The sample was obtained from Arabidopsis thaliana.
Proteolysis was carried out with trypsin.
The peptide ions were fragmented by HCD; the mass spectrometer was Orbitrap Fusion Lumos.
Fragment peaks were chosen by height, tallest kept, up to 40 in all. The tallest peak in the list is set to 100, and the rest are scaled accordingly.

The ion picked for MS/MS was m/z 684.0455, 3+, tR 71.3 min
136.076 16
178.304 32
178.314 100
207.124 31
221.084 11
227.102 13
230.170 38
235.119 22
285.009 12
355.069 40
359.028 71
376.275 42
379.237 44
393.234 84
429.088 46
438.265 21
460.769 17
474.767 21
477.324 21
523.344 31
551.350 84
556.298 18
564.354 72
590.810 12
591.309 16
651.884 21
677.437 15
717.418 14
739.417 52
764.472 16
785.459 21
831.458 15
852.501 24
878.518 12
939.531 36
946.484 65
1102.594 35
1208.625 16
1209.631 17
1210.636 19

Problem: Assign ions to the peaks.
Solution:
ion	m/z
y1	376.28
y2	523.34
y4	739.42
y5	852.50
y6	939.53
y7	1102.59
b2	438.27
b3	551.35
b5	785.46
b5++	393.23
b6++	474.77
b7++	556.30
b8-H2O++	590.81
Imm-Y	136.08
whole tag	230.17
b8-H2O++ iso1	591.31

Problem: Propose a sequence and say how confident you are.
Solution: [TMT6plex]-HALPHYYSLSEFK[TMT6plex]
Confidence in the match: firm, 99%

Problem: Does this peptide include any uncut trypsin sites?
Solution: Zero.